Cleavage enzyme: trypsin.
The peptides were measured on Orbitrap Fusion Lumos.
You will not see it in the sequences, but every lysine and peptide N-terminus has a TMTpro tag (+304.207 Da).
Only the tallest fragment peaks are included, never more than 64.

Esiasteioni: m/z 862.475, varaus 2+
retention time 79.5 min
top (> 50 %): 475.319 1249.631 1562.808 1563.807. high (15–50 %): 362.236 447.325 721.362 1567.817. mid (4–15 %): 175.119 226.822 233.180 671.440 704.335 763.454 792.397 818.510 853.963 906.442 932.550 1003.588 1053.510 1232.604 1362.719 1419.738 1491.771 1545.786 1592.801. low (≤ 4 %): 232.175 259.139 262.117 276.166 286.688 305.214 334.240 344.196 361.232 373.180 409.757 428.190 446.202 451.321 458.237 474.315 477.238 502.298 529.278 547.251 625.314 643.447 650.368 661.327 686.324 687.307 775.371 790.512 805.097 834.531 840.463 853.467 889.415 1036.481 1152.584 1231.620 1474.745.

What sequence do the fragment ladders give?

Given a precursor m/z of 862.475 and a charge of 2+, the neutral mass equals 1722.935 Da.

The y ions, taken from the C-terminus, build up from water plus a proton (19.018):
y1 175.119: +156.101 = R
y2 276.166: +101.047 = T
y4 477.238: +201.072 = a mass that would fit N + S
y6 721.362: +244.124 = a mass that would fit F + P, or L/I + M
y7 792.397: +71.035 = A
y8 906.442: +114.045 = N
y9 1053.510: +147.068 = F
y10 1152.584: +99.074 = V
y11 1249.631: +97.047 = P
y12 1362.719: +113.088 = L/I
Delta (MH+ - last y): 361.22 = G with the terminal +304.21

Stepping through the b ions from the N-terminus, beginning from a proton (1.007):
b1 362.236: +361.229 = G with the terminal +304.21
b2 475.319: +113.083 = L/I
b4 671.440: +196.121 = a mass that would fit P + V
b5 818.510: +147.070 = F
b6 932.550: +114.040 = N
b7 1003.588: +71.038 = A

What the steps support is GLPVFNA{244.124}{201.072}TR; they leave the rest open. Each L may be isoleucine.

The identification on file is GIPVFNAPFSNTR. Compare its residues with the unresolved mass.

Gap 244.124 -> PF (244.121)
Gap 201.072 -> SN (201.075)
Its calculated mass is 1722.938 Da, and the precursor gives 1722.935.

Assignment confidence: near certain, 99%
Fragment matches: 175.119 -> y1, 259.139 -> y2-NH3, 262.117 -> int. FN, 276.166 -> y2, 305.214 -> intact tag, 334.240 -> a1, 344.196 -> int. PVF, 362.236 -> b1, 373.180 -> y3-NH3, 446.202 -> int. PFSN, 447.325 -> a2, 458.237 -> int. PVFN, 475.319 -> b2, 477.238 -> y4, 529.278 -> int. PVFNA, 547.251 -> int. PFSNT, 625.314 -> y11++, 643.447 -> a4, 671.440 -> b4, 704.335 -> y6-NH3, 721.362 -> y6, 775.371 -> y7-NH3, 790.512 -> a5, 792.397 -> y7, 818.510 -> b5, 853.467 -> precursor-H2O++, 853.963 -> precursor-NH3++, 889.415 -> y8-NH3, 906.442 -> y8, 932.550 -> b6, 1003.588 -> b7, 1036.481 -> y9-NH3, 1053.510 -> y9, 1152.584 -> y10, 1231.620 -> y11-H2O, 1232.604 -> y11-NH3, 1249.631 -> y11, 1362.719 -> y12